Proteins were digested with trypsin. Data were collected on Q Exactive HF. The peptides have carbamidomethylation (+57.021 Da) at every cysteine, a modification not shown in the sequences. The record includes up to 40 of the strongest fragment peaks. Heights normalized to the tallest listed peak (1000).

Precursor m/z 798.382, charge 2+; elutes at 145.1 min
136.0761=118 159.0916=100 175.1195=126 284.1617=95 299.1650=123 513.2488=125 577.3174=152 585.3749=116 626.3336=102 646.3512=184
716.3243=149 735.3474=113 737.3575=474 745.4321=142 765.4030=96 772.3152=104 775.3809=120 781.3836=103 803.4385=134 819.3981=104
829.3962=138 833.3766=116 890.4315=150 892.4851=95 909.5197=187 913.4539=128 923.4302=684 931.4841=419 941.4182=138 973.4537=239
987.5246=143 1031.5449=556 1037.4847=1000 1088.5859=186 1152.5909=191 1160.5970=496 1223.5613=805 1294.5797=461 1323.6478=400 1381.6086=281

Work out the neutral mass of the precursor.
1594.749 Da, i.e. (m/z − 1.00728) × 2.

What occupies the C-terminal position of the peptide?
K = lysine.

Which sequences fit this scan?
LTSAWNWCSTIEK
Reliability: firm

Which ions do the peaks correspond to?
159.09 (Imm-W), 284.16 (b3-H2O), 577.32 (y5), 737.36 (y6), 923.43 (y7), 1037.48 (y8), 1223.56 (y9), 1294.58 (y10), 1381.61 (y11)

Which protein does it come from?
Adenylosuccinate lyase, putative (BN1205_028510, B6KRK8, Toxoplasma gondii), residues 630 to 642.

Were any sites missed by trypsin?
It has none.